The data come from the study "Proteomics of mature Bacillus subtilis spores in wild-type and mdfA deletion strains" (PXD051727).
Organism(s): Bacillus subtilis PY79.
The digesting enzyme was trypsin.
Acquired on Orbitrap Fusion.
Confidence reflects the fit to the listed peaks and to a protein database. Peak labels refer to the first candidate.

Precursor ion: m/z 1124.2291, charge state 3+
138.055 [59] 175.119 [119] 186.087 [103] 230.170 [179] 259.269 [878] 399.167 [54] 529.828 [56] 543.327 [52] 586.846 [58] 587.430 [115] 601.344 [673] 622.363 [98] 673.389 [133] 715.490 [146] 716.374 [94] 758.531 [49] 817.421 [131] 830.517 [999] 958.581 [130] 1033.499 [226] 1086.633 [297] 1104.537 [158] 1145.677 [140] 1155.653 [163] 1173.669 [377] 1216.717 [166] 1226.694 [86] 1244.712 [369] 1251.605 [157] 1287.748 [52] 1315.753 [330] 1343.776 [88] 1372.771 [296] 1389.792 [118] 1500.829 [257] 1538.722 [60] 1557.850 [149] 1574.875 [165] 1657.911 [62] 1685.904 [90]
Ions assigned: 175.119 is y1, 601.344 is y5, 716.374 is y6, 817.421 is y7, 1033.499 is y9, 1104.537 is y10, 1251.605 is y11, 1538.722 is y14, 587.430 is b1, 715.490 is b2, 830.517 is b3, 958.581 is b4, 1086.633 is b5, 1173.669 is b6, 1244.712 is b7, 1315.753 is b8, 1372.771 is b9, 1500.829 is b10, 1557.850 is b11, 1685.904 is b12, 1155.653 is b6-H2O, 1226.694 is b7-H2O, 1145.677 is a6, 1216.717 is a7, 1287.748 is a8, 1657.911 is a12, 186.087 is GQ internal, 230.170 is cleaved tag
Possible peptides:
1) [+229.1629]-K[+229.1629]QN[+0.9840]QQSAAGQGQFGTEFASETN[+0.9840]AQQVR 0.95
PTMs: a TMT 6/10/11-plex tag on the N-terminus, a TMT 6/10/11-plex tag on K1, deamidation on N3 and deamidation on N22 | Calculated mass: 3369.6591 Da | Intensity explained: 77% | Backbone bonds with an ion: 20 of 26 | Taxon: Bacillus subtilis | Neutral mass: 3369.665 Da | Order not fixed by the main ion series: G14-E16, S19-E20, A23-V26